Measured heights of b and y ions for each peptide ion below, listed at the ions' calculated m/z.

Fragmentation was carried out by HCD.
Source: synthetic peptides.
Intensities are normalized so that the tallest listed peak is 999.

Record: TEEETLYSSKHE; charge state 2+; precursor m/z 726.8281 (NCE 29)
148.060 [50] y1;
231.098 [519] b2;
360.140 [390] b3;
482.740 [100] y8(2+);
489.183 [310] b4;
547.262 [230] y9(2+);
611.783 [569] y10(2+);
653.302 [120] b11(2+);
964.473 [999] y8;
1093.516 [779] y9;
1222.559 [490] y10

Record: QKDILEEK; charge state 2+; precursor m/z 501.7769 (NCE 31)
147.113 [409] y1;
243.140 [68] b4(2+);
276.155 [738] y2;
372.188 [136] b3;
405.198 [454] y3;
437.748 [159] y7(2+);
518.282 [738] y4;
631.366 [284] y5;
746.393 [999] y6;
874.488 [170] y7

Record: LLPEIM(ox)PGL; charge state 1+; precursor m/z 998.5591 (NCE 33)
189.123 [20] y2;
227.175 [100] b2;
286.176 [999] y3;
324.228 [30] b3;
433.212 [779] y4;
453.271 [380] b4;
546.296 [60] y5;
566.355 [230] b5;
713.390 [310] b6;
772.391 [939] y7;
867.464 [10] b8

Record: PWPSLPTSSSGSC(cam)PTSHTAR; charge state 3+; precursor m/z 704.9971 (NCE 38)
175.119 [410] y1;
242.635 [30] y4(2+);
246.156 [40] y2;
284.139 [839] b2;
347.204 [170] y3;
385.201 [90] y7(2+);
484.263 [140] y4;
571.295 [210] y5;
580.759 [40] y11(2+);
581.308 [50] b5;
667.791 [100] y13(2+);
672.342 [160] y6;
718.315 [100] y14(2+);
766.842 [330] y15(2+);
769.395 [999] y7;
929.426 [210] y8;
1016.458 [120] y9;
1073.479 [290] y10;
1160.511 [240] y11;
1247.543 [170] y12;
1334.575 [180] y13;
1435.623 [120] y14;
1532.676 [210] y15

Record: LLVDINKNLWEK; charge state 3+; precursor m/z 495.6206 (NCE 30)
147.113 [440] y1;
227.175 [999] b2;
276.155 [440] y2;
326.244 [70] b3;
409.232 [40] y6(2+);
441.271 [210] b4;
462.235 [749] y3;
466.253 [230] y7(2+);
522.795 [759] y8(2+);
554.355 [60] b5;
575.319 [340] y4;
580.309 [440] y9(2+);
629.843 [969] y10(2+);
686.385 [300] y11(2+);
689.362 [969] y5;
796.493 [20] b7;
817.457 [60] y6;
910.536 [40] b8;
931.500 [629] y7;
1044.584 [240] y8;
1159.611 [440] y9

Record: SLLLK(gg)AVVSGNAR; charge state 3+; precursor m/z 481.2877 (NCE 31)
175.119 [50] y1;
201.123 [350] b2;
246.156 [20] y2;
252.630 [30] y5(2+);
302.164 [30] y6(2+);
360.199 [40] y3;
417.220 [300] y4;
504.252 [999] y5;
508.286 [200] y9(2+);
513.321 [10] b9(2+);
564.828 [150] y10(2+);
603.321 [719] y6;
621.370 [70] y11(2+);
669.429 [20] b5;
702.389 [250] y7;
740.466 [80] b6;
773.426 [390] y8;
839.535 [80] b7;
1015.564 [70] y9

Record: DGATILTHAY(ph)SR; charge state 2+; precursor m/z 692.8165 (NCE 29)
173.056 [80] b2;
175.119 [30] y1;
244.093 [200] b3;
262.151 [20] y2;
345.140 [370] b4;
407.666 [100] y6(2+);
458.225 [170] b5;
464.208 [210] y7(2+);
505.181 [120] y3;
520.750 [210] y8(2+);
571.274 [390] y9(2+);
576.218 [310] y4;
606.792 [130] y10(2+);
635.303 [340] y11(2+);
672.356 [50] b7;
713.277 [599] y5;
809.415 [40] b8;
814.324 [999] y6;
880.452 [60] b9;
927.408 [919] y7;
1040.492 [250] y8;
1123.482 [20] b10;
1141.540 [100] y9

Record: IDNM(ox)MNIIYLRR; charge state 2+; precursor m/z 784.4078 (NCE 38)
175.119 [999] y1;
229.118 [309] b2;
331.220 [36] y2;
343.161 [381] b3;
417.271 [54] y6(2+);
444.304 [73] y3;
474.293 [109] y7(2+);
490.197 [54] b4;
539.813 [218] y8(2+);
607.367 [164] y4;
670.352 [145] y10(2+);
720.452 [218] y5;
735.280 [36] b6;
833.536 [109] y6;
947.578 [164] y7;
1078.619 [91] y8

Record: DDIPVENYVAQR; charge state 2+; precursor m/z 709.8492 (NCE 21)
175.119 [10] y1;
231.061 [30] b2;
303.178 [10] y2;
344.145 [70] b3;
374.215 [30] y3;
441.198 [10] b4;
473.283 [20] y4;
538.280 [999] y9(2+);
540.266 [10] b5;
594.822 [70] y10(2+);
636.346 [20] y5;
669.309 [10] b6;
750.389 [30] y6;
879.432 [50] y7;
978.500 [30] y8;
1045.484 [10] b9;
1075.553 [310] y9

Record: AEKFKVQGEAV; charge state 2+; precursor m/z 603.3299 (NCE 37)
118.086 [899] y1;
189.123 [999] y2;
201.087 [739] b2;
329.182 [200] b3;
444.751 [100] b8(2+);
476.250 [629] b4;
503.246 [50] y5;
509.272 [110] b9(2+);
602.314 [60] y6;
604.345 [130] b5;
703.414 [200] b6;
730.409 [220] y7;
831.472 [120] b7;
877.478 [230] y8;
888.494 [310] b8;
1005.573 [200] y9;
1017.536 [180] b9;
1088.573 [70] b10

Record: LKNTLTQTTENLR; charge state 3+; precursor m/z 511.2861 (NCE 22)
175.119 [20] y1;
242.186 [130] b2;
285.684 [20] b5(2+);
288.203 [30] y2;
316.672 [160] y5(2+);
336.208 [80] b6(2+);
367.196 [170] y6(2+);
400.237 [220] b7(2+);
402.246 [170] y3;
431.225 [150] y7(2+);
450.761 [170] b8(2+);
457.277 [80] b4;
481.749 [170] y8(2+);
501.285 [30] b9(2+);
531.289 [549] y4;
538.291 [20] y9(2+);
570.361 [240] b5;
632.336 [719] y5;
671.409 [170] b6;
709.884 [120] y12(2+);
733.384 [999] y6;
799.467 [130] b7;
861.442 [180] y7;
900.515 [60] b8;
962.490 [60] y8

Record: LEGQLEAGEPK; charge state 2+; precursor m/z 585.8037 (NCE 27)
147.113 [10] y1;
243.134 [579] b2;
244.166 [300] y2;
300.155 [60] b3;
373.208 [20] y3;
428.214 [120] b4;
430.230 [100] y4;
436.230 [10] y8(2+);
464.740 [30] y9(2+);
501.267 [200] y5;
529.262 [50] y10(2+);
541.298 [40] b5;
630.309 [290] y6;
670.341 [20] b6;
741.378 [10] b7;
743.393 [360] y7;
798.399 [10] b8;
871.452 [60] y8;
927.442 [50] b9;
928.473 [999] y9;
1057.516 [160] y10

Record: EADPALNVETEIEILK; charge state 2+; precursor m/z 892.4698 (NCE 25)
147.113 [40] y1;
201.087 [20] b2;
260.197 [80] y2;
316.114 [60] b3;
373.281 [40] y3;
484.204 [70] b5;
502.324 [70] y4;
597.288 [210] b6;
615.408 [30] y5;
711.331 [50] b7;
734.917 [999] y13(2+);
744.450 [30] y6;
792.430 [70] y14(2+);
810.399 [80] b8;
845.498 [90] y7;
939.442 [20] b9;
974.540 [320] y8;
1073.609 [240] y9;
1187.652 [609] y10;
1300.736 [200] y11;
1371.773 [80] y12;
1468.826 [160] y13;
1583.853 [20] y14

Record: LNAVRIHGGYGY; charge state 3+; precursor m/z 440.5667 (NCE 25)
182.081 [979] y1;
228.134 [70] b2;
239.103 [180] y2;
299.171 [20] b3;
402.746 [30] b7(2+);
431.256 [40] b8(2+);
459.767 [160] b9(2+);
541.299 [220] b10(2+);
546.783 [200] y10(2+);
569.809 [999] b11(2+);
603.804 [400] y11(2+);
804.484 [20] b7